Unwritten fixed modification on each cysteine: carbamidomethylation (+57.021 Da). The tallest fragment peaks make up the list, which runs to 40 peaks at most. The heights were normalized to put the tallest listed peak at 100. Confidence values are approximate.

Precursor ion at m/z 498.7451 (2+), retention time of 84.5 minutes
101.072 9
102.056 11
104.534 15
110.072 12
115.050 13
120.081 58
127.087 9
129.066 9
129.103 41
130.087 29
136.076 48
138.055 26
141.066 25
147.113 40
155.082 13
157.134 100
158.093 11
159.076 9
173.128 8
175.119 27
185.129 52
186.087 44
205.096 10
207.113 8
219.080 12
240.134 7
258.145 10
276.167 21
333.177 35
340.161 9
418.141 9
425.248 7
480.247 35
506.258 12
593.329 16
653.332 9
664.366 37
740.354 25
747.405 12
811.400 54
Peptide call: GGAM(+15.99)ALFGEK
Confidence: 99%
Modifications: oxidation on M4
Backbone bonds with an ion: 7 of 9
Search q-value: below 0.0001
From protein: Alanine--tRNA ligase (alaS, Q7WHL6)
Assignments: 101.072 [int GA-CO], 102.056 [Imm-E], 115.050 [b2], 120.081 [Imm-F], 129.066 [int GA], 129.103 [y1-H2O], 130.087 [y1-NH3], 147.113 [y1], 157.134 [int AL-CO], 158.093 [a3], 185.129 [int AL], 186.087 [b3], 205.096 [int FG], 219.080 [int AM(+15.99)], 258.145 [y2-H2O], 333.177 [y3], 340.161 [b5-CH4SO], 480.247 [y4], 593.329 [y5], 664.366 [y6], 747.405 [y7-CH4SO], 811.400 [y7]

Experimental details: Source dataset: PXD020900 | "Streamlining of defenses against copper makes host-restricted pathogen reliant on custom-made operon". Source species: Bordetella bronchiseptica. The proteins had been digested by trypsin. Note that the instrument was Q Exactive.